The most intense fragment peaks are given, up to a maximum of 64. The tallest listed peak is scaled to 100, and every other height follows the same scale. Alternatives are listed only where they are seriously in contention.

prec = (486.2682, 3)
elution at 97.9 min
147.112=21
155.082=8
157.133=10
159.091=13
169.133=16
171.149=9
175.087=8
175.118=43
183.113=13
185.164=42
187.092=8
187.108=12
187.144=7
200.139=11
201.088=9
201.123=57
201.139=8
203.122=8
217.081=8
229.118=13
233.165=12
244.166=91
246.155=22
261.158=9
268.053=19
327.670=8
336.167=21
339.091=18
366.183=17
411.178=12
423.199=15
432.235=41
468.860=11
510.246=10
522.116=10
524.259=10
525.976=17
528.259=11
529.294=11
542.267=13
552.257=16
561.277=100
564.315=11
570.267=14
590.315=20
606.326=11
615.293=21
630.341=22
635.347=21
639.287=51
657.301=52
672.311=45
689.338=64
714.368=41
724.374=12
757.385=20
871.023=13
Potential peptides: {"K(cm)GEELVITGIDPK": "70%", "none of these": "30%"}
Ions assigned:
y1	147.112
y2	244.166
y5	529.294
y6	630.341
b3^2	187.092
b5	615.293
b6	714.368

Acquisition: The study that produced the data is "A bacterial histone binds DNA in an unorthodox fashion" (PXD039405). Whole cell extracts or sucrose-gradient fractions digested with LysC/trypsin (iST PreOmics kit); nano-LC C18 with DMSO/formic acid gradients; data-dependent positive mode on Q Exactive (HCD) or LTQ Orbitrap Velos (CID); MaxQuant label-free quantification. Sample details: organism: Bdellovibrio bacteriovorus; material: cells; extract: whole cell extract; method: Q Exactive, HCD, 120 min gradient. Cleavage enzyme: trypsin. MS2 fragmentation method: HCD.